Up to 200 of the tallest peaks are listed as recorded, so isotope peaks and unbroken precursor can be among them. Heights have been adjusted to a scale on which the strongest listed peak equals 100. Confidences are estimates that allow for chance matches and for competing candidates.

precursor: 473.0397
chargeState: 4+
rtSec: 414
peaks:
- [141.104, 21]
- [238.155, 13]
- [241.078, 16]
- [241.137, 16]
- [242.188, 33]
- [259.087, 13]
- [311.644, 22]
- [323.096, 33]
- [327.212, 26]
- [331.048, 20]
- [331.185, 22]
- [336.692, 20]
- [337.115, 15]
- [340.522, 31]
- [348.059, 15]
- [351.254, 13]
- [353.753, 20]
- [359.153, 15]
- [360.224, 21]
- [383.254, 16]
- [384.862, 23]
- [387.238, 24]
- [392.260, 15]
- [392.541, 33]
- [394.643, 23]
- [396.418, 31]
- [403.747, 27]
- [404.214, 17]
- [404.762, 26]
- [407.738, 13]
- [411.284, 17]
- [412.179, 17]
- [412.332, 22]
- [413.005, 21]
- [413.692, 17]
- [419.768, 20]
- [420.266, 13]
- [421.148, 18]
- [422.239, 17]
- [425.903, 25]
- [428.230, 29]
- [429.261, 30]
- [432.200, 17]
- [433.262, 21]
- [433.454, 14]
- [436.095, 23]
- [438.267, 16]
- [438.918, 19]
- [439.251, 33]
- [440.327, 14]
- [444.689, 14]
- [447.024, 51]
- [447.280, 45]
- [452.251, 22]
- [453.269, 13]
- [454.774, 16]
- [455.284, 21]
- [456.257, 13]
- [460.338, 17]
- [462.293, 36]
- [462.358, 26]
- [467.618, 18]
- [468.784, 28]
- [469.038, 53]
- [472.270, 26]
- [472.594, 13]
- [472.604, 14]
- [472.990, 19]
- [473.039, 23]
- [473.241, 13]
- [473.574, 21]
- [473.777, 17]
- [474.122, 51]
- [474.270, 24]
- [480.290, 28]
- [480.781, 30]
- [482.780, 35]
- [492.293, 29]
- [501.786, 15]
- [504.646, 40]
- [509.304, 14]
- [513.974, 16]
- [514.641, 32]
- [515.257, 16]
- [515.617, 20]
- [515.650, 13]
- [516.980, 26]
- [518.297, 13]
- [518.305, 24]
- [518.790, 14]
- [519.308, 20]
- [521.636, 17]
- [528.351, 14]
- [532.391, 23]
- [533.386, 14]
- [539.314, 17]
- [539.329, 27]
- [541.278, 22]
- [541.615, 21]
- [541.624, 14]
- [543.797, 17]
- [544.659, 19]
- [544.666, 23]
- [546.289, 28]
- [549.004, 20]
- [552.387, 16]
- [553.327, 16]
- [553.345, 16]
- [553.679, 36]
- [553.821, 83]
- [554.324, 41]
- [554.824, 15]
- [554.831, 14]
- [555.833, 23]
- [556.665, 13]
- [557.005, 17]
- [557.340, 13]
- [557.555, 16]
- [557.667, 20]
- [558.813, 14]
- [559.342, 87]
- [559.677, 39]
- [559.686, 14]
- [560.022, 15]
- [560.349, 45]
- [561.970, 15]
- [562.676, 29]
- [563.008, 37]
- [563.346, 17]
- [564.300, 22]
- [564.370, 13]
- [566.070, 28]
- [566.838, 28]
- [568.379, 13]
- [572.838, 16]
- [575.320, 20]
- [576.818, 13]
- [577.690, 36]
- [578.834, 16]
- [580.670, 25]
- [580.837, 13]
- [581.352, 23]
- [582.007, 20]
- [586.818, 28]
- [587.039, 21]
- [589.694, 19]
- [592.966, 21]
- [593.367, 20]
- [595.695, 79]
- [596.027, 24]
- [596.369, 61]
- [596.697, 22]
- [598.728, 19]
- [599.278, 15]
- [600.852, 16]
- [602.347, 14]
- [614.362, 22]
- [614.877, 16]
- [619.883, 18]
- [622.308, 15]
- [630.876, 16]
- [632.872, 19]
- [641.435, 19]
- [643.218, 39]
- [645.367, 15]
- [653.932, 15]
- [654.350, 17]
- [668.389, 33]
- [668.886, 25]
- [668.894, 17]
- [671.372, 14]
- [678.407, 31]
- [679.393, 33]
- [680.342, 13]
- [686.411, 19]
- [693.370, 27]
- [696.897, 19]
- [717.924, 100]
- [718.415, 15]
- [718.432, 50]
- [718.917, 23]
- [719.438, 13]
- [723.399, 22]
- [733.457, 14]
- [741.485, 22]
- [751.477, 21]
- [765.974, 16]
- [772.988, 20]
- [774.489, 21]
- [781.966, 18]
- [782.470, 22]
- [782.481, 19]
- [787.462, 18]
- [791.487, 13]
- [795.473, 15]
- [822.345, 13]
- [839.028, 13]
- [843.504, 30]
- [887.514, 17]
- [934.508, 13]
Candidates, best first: {"NVLKVTKAAGTKKQFQK": "99%"}
PTMs: none | Elemental formula: C85H149N25O23 | Backbone bonds with an ion: 11 of 16 | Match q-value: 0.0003 | Order not shown by the fragments: N1-V2, T6-K7, G10-T11, F15-K17
Peak assignments: y3 = 422.239; y5 = 678.407; y6^2+ = 403.747; y8^2+ = 482.780; y9^2+ = 518.305; y10^2+ = 553.821; y12^2+ = 668.389; y13^2+ = 717.924; y14^2+ = 781.966; y15^3+ = 559.342; b7^2+ = 392.260; b13^3+ = 447.280; y5-NH3^2+ = 331.185; y9-H2O^2+ = 509.304; b4-NH3 = 438.267; b7-H2O^2+ = 383.254; b9-NH3^2+ = 454.774; precursor-NH3^4+ = 468.784; precursor^4+ = 473.039; precursor-NH3^4+ isotope = 469.038; y10^2+ isotope = 554.324; y10^2+ 2nd isotope = 554.824; y10^2+ 2nd isotope = 554.831; y15^3+ isotope = 559.677; y12^2+ isotope = 668.886; y12^2+ isotope = 668.894; y13^2+ isotope = 718.432; y14^2+ isotope = 782.470

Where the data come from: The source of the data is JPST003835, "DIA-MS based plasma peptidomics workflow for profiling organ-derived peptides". Taxon: Mus musculus. Recorded for this sample: material: muscle; extract: endogenous peptide extract. The peptides went into the measurement without being digested by a protease. The mass spectrometer was timsTOF HT.